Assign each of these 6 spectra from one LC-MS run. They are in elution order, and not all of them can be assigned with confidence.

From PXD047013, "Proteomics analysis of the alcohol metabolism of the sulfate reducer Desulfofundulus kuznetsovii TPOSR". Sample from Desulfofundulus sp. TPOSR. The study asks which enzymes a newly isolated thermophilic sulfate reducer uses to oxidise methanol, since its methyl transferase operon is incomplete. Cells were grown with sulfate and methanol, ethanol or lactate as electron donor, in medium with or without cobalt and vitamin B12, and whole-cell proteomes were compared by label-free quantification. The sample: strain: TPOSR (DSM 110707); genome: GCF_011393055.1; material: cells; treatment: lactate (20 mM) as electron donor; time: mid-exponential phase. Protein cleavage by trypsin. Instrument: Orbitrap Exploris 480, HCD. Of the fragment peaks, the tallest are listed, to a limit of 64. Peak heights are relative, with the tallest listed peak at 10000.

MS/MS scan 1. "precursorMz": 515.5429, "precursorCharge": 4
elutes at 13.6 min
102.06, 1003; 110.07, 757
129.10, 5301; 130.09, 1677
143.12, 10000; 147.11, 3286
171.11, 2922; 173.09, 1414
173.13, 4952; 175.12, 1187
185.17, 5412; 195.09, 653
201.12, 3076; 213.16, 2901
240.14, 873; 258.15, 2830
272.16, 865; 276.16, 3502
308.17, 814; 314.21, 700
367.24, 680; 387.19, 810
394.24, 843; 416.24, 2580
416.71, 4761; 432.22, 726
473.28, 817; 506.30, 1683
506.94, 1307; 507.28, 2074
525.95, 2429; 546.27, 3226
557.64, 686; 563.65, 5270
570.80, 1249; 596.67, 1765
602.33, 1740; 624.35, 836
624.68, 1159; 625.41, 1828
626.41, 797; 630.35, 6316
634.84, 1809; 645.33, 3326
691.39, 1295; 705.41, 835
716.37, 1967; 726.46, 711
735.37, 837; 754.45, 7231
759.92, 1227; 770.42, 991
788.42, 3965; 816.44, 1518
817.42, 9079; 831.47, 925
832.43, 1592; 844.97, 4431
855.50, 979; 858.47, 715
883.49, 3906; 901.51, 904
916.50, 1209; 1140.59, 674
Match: AVTVIGHLKGHDTKENLAR
Posterior probability: 99%
Explained peaks: imm. E at 102.06; imm. H at 110.07; a2 at 143.12; b2 at 171.11; y1 at 175.12; b3 at 272.16; int. IGH at 308.17; int. TVI at 314.21; y7^2 at 416.24; y4 at 473.28; y13^3 at 506.94; y14^3 at 525.95; y15^3 at 563.65; y10^2 at 570.80; y16^3 at 596.67; y5 at 602.33; y17^3 at 630.35; y11^2 at 634.84; y12^2 at 691.39; y13^2 at 759.92; y14^2 at 788.42; y7 at 831.47; y15^2 at 844.97; y10 at 1140.59

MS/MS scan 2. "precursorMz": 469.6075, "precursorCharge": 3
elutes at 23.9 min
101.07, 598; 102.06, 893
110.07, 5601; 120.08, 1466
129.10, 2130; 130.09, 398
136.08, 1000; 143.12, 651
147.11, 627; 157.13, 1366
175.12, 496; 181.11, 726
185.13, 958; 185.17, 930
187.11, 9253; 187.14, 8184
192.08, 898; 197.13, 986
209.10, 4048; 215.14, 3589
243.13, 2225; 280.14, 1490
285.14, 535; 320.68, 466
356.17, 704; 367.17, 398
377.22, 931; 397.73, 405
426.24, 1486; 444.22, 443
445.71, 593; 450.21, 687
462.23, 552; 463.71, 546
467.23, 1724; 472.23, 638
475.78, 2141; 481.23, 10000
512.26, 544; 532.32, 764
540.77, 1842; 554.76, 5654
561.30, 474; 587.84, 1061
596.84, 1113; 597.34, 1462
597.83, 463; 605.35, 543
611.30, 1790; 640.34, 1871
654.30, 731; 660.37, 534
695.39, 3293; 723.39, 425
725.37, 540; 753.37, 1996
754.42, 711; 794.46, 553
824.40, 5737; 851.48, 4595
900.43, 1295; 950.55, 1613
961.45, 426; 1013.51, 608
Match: TLELVGVGYRATK
Posterior probability: 99%
Explained peaks: imm. E at 102.06; y1-H2O at 129.10; y1-NH3 at 130.09; imm. Y at 136.08; y1 at 147.11; a2 at 187.14; b2-H2O at 197.13; b2 at 215.14; y7^2 at 397.73; y8^2 at 426.24; y9^2 at 475.78; y10^2 at 532.32; y11-H2O^2 at 587.84; y11^2 at 596.84; y11^2 isotope at 597.34; y6 at 695.39; y7 at 794.46; y8 at 851.48; y9 at 950.55

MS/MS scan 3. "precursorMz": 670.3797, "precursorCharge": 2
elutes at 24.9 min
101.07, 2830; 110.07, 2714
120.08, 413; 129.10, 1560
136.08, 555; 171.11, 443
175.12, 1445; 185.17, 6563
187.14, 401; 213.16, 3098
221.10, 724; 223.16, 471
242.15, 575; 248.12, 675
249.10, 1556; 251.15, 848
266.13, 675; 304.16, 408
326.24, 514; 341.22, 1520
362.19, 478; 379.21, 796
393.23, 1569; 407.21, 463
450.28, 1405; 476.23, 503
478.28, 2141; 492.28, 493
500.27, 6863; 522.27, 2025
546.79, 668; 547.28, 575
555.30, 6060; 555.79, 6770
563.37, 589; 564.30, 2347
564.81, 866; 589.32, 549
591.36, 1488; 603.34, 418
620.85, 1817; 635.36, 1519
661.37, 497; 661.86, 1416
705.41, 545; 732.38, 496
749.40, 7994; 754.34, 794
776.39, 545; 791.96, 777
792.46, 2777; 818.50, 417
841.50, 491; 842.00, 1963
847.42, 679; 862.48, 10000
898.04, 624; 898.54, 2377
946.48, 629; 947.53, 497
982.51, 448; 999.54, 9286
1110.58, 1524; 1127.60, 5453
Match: VIQHLNIEFAR
Posterior probability: 99%
Explained peaks: imm. Q at 101.07; imm. H at 110.07; imm. F at 120.08; y1 at 175.12; a2 at 185.17; b2 at 213.16; int. HL-CO at 223.16; int. IQ at 242.15; int. HL at 251.15; int. QH at 266.13; b3 at 341.22; int. IQH at 379.21; y3 at 393.23; a4 at 450.28; b4 at 478.28; y8^2 at 500.27; y4 at 522.27; y9-H2O^2 at 555.30; y9-NH3^2 at 555.79; y9^2 at 564.30; b5 at 591.36; y10^2 at 620.85; y5 at 635.36; prec-NH3^2 at 661.86; b6 at 705.41; y6 at 749.40; b7 at 818.50; y7 at 862.48; b8 at 947.53; y8-NH3 at 982.51; y8 at 999.54; y9-NH3 at 1110.58; y9 at 1127.60

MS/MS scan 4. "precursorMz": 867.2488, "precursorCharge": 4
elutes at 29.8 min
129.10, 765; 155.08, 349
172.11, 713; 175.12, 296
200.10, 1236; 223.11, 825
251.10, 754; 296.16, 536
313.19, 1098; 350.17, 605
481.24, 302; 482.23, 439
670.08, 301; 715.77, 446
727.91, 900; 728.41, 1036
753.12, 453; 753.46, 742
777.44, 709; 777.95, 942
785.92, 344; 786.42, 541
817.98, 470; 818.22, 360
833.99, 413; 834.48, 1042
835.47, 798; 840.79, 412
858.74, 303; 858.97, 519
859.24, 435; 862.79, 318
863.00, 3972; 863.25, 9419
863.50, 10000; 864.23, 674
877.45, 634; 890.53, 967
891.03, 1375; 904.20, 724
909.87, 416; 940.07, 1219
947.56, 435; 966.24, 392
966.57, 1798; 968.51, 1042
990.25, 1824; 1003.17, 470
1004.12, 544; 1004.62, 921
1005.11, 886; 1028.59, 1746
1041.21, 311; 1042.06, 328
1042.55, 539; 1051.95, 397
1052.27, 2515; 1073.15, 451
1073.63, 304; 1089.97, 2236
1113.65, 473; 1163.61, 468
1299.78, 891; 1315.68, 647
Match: QALADAGLEPKDIHKVILVGGSTRIPAVQEAIR
Posterior probability: 45%
Other candidates: QALADAGLEPKDIHKVLLVGGSTRIPAVQEAIR (45%)
Leucine and isoleucine cannot be told apart here.
Explained peaks (best match): a2 at 172.11; y1 at 175.12; b2 at 200.10; b3-NH3 at 296.16; b3 at 313.19; b5-H2O at 481.24; b5-NH3 at 482.23; y14^2 at 727.91; y14^2 isotope at 728.41; y21^3 at 753.12; y21^3 isotope at 753.46; y15^2 at 777.44; y15^2 isotope at 777.95; b15-NH3^2 at 785.92; b15-NH3^2 isotope at 786.42; y16^2 at 833.99; prec-NH3^4 at 863.00; prec-NH3^4 isotope at 863.25; prec-NH3^4 2nd isotope at 863.50; y17^2 at 890.53; y17^2 isotope at 891.03; y18^2 at 940.07; y27^3 at 966.24; y19^2 at 1004.12; y19^2 isotope at 1004.62; y30^3 at 1051.95

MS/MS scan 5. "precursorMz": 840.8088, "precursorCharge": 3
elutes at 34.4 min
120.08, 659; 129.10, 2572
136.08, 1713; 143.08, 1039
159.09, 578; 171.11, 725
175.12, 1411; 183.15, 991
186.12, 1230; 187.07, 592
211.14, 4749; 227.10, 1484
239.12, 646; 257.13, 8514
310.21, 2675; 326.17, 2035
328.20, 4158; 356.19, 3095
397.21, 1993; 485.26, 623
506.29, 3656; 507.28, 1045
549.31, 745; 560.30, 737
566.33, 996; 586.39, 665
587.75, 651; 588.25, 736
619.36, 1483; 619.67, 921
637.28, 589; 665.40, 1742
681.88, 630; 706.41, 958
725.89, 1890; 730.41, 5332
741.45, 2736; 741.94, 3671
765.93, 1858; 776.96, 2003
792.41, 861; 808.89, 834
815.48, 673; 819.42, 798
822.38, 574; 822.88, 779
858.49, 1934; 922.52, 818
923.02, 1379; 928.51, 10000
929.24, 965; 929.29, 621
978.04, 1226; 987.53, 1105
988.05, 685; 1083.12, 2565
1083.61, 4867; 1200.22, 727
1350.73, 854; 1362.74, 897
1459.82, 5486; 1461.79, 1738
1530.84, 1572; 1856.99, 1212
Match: AANVPLVPEVAPPEEIFKLPPHR
Posterior probability: 99%
Explained peaks: imm. F at 120.08; b2 at 143.08; int. VA at 171.11; y1 at 175.12; int. PL-CO at 183.15; int. PL at 211.14; int. PE at 227.10; b3-H2O at 239.12; b3 at 257.13; int. VPL at 310.21; int. VPE at 326.17; a4 at 328.20; b4 at 356.19; int. PEVA at 397.21; y4 at 506.29; b6-NH3 at 549.31; b6 at 566.33; y5 at 619.36; b7 at 665.40; y11^2 at 681.88; y12^2 at 730.41; y13^2 at 765.93; y16^2 at 928.51; y17^2 at 978.04; y19^2 at 1083.12; y19^2 isotope at 1083.61; y11 at 1362.74; y12 at 1459.82; y13 at 1530.84

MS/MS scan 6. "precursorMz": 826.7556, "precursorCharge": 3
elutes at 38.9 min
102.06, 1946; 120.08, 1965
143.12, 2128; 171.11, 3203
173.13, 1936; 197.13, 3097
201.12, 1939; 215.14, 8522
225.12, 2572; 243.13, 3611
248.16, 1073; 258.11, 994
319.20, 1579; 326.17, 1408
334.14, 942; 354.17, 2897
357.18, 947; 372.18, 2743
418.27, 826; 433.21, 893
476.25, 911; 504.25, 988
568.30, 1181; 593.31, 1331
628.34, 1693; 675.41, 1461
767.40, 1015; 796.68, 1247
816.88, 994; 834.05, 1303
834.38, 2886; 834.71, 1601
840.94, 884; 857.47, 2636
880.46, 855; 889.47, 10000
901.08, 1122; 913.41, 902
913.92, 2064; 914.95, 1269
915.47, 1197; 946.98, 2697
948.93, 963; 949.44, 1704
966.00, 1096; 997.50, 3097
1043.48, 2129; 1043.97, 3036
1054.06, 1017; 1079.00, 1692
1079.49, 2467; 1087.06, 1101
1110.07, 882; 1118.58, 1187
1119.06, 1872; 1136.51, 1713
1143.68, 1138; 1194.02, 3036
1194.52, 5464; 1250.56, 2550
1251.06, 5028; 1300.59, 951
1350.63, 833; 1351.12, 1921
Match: EIELTDPFENM[Oxidation]GAQLVKEVATK
Posterior probability: 99%
Explained peaks: a1 at 102.06; imm. F at 120.08; int. VA-CO at 143.12; int. VA at 171.11; y4-NH3^2 at 201.12; a2 at 215.14; b2-H2O at 225.12; b2 at 243.13; y2 at 248.16; y3 at 319.20; b3-H2O at 354.17; b3 at 372.18; y4 at 418.27; b5-H2O at 568.30; y6 at 675.41; y14^2 at 767.40; y15^2 at 840.94; y16-CH4SO^2 at 857.47; y16-H2O^2 at 880.46; y16^2 at 889.47; y17^2 at 946.98; y18^2 at 997.50; y19^2 at 1054.06; y20-NH3^2 at 1110.07; y20^2 at 1118.58; y11 at 1143.68